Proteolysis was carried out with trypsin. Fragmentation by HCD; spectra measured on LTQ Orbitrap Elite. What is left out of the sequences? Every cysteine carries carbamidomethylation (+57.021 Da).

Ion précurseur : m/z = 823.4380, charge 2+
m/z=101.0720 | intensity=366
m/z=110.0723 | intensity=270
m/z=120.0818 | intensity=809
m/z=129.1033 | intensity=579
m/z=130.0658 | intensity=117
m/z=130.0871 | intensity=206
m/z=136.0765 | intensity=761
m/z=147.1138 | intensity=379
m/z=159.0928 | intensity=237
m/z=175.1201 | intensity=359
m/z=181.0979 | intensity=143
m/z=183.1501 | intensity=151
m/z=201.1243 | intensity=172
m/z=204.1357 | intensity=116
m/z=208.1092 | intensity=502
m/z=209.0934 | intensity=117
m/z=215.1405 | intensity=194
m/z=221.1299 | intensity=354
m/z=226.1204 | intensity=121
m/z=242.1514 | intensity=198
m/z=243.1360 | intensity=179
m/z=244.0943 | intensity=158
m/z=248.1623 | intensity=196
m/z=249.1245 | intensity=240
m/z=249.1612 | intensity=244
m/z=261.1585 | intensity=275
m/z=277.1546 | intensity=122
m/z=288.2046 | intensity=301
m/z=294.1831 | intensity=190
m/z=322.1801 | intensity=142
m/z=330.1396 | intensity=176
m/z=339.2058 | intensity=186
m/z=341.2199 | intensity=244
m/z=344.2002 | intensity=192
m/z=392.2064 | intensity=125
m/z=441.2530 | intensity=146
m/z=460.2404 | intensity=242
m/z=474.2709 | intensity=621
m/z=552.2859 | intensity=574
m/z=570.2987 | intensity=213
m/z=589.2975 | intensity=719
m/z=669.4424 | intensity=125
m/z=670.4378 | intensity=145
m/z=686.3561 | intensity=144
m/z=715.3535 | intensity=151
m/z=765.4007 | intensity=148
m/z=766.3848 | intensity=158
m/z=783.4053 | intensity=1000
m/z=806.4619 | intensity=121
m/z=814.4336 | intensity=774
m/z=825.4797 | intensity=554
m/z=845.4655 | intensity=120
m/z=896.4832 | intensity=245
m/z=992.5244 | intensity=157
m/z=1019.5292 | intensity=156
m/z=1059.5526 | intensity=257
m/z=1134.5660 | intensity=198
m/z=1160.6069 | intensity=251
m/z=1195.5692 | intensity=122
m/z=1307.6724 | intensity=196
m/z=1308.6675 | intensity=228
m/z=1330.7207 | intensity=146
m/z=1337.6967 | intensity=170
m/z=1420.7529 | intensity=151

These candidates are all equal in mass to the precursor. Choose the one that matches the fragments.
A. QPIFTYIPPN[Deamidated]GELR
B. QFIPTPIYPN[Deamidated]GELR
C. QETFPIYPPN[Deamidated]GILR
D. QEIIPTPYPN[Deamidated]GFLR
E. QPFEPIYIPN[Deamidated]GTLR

Best fit: A

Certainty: confident
Peak identities:
175.1201  y1
288.2046  y2
474.2709  y4
589.2975  y5
686.3561  y6
783.4053  y7
392.2064  y7²⁺
896.4832  y8
1059.5526  y9
1160.6069  y10
1307.6724  y11
1420.7529  y12
226.1204  b2
339.2058  b3
765.4007  y7-H2O
766.3848  y7-NH3
208.1092  b2-H2O
209.0934  b2-NH3
322.1801  b3-NH3
570.2987  b5-NH3
845.4655  b7-H2O
101.0720  a1
814.4336  parent-H2O²⁺
215.1405  internal-EL-CO
221.1299  internal-FT-CO
243.1360  internal-EL
249.1245  internal-FT
249.1612  internal-YI-CO
277.1546  internal-YI
120.0818  immonium F
136.0765  immonium Y
1308.6675  y11 M+1